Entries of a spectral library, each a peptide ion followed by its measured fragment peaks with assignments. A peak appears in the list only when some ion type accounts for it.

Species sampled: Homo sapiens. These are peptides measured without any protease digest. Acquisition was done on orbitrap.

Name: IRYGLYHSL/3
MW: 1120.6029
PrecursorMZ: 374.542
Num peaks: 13
86.097 100 immonium L/I
110.072 28 immonium H
132.102 7 y1
136.076 58 immonium Y
219.135 2 y2
251.129 2 y4-H2O 2+
253.167 8 b2-NH3
270.194 3 b2
356.193 3 y3
388.163 3 internal YHS
490.279 21 b4
519.260 3 y4
766.426 3 b6
P(correct): 99%

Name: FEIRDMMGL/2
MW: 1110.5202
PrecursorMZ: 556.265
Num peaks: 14
86.097 100 immonium L/I
104.053 9 immonium M
120.081 37 immonium F
132.102 35 y1
189.123 11 y2
249.124 5 a2
277.118 3 b2
661.331 6 b5
792.369 12 b6
835.416 11 y7
895.413 11 a7
923.413 11 b7
964.449 4 y8
980.427 17 b8
P(correct): 90%

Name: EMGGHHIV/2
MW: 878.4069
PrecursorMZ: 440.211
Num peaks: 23
72.081 25 immonium V
84.045 7 immonium E-H2O
86.097 100 immonium L/I
104.053 8 immonium M
110.072 10 immonium H
118.087 9 y1
231.171 9 y2
233.096 32 a2
243.080 9 b2-H2O
252.110 3 internal GGH
261.091 4 b2
368.229 15 y3
389.168 23 internal GGHH
494.182 9 b5-H2O
505.288 5 y4
562.308 2 y5
619.331 59 y6
621.255 2 a6
631.241 72 b6-H2O
649.251 5 b6
744.324 15 b7-H2O
750.371 9 y7
762.338 15 b7
P(correct): 99%

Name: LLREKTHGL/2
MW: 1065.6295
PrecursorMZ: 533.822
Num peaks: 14
84.045 4 immonium E-H2O
84.081 5 immonium K-NH3
86.097 9 immonium L/I
110.072 8 immonium H
326.183 9 y3
459.269 7 b8-H2O 2+
640.413 6 b5
741.462 4 b6
850.525 31 a7
860.510 8 b7-H2O
878.520 100 b7
907.546 9 a8
935.542 49 b8
953.554 46 y8
P(correct): 99%